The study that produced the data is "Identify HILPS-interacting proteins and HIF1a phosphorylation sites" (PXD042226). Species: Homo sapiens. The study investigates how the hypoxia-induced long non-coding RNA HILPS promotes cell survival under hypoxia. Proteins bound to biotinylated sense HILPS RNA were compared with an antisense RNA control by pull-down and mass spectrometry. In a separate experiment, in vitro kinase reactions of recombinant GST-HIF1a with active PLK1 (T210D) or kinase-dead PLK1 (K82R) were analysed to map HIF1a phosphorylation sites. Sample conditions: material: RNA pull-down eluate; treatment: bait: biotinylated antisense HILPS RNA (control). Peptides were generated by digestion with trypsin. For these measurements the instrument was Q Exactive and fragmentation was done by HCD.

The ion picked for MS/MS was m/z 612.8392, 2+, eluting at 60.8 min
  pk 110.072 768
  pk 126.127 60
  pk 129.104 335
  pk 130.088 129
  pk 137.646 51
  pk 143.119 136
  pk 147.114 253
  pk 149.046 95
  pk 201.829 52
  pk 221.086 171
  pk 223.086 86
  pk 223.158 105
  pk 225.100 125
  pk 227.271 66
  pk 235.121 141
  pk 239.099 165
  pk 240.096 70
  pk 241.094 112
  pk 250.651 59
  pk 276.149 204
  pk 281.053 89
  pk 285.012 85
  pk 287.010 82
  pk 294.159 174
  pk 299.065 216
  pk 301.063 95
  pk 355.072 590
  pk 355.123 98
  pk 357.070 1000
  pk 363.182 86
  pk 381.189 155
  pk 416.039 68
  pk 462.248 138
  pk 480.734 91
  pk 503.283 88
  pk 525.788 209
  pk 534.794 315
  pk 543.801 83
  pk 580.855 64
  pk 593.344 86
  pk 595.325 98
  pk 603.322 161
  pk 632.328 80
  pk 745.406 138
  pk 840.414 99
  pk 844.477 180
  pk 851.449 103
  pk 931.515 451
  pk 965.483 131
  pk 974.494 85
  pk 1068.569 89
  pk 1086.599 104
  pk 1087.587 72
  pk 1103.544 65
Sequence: GVHSVIEENIK
Reliability: 0.99
Modified residues: none | Elemental formula: C53H89N15O18 | Intensity explained: 47% | Cleavages seen: 8 of 10 | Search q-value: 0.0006 | From protein: Acetyl-CoA carboxylase 1 (ACACA, Q13085) | Neutral mass: 1223.664 Da | Peptide ends: one end was not made by the enzyme
Peak assignments: 110.072 [imm(H)], 129.104 [a2], 130.088 [y1-NH3], 147.114 [y1], 225.100 [internal HS], 276.149 [b3-H2O], 294.159 [b3], 363.182 [b4-H2O], 381.189 [b4], 462.248 [b5-H2O], 503.283 [y4], 525.788 [y9-H2O++], 534.794 [y9++], 593.344 [b6], 632.328 [y5], 745.406 [y6], 844.477 [y7], 931.515 [y8], 965.483 [b9], 1068.569 [y9]